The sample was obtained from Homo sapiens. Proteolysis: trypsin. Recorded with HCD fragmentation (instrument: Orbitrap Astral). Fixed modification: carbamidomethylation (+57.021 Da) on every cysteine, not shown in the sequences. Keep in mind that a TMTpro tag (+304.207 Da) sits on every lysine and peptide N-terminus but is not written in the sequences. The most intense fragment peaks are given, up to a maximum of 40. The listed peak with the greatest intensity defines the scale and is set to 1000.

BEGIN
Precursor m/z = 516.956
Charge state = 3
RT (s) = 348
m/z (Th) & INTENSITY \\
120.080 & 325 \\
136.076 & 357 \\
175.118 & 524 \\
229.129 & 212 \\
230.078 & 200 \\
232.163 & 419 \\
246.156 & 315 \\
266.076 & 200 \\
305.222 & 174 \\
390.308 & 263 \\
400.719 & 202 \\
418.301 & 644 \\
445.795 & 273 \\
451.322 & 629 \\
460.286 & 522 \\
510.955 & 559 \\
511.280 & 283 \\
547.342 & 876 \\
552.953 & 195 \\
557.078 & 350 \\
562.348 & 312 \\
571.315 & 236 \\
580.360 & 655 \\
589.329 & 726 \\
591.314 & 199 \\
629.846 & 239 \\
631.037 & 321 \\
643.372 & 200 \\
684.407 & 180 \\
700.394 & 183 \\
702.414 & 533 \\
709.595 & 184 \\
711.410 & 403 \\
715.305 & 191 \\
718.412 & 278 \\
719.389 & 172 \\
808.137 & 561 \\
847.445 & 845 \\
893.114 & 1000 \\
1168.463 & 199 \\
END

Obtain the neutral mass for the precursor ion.
Taking the proton mass 1.00728 off the m/z and then multiplying by 3 gives 1547.846 Da.

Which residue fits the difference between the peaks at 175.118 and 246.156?
The step is 71.038; alanine (A) has residue mass 71.037 and matches it.

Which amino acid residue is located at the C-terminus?
Arginine, i.e. R.

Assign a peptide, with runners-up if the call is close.
LENGEIETIAR, probability 0.99

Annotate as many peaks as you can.
175.12  y1+
229.13  y2-NH3+
246.16  y2+
390.31  a1+
418.30  b1+
460.29  y4+
510.96  p-H2O+++
511.28  p-NH3+++
547.34  b2+
571.32  y5-H2O+
589.33  y5+
643.37  b3-H2O+
684.41  y6-H2O+
700.39  b4-H2O+
702.41  y6+
718.41  b4+
847.45  b5+

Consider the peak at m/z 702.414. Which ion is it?
The peak at m/z 702.414 comes from y6+, that is, the last 6 residues (IETIAR), charge 1+.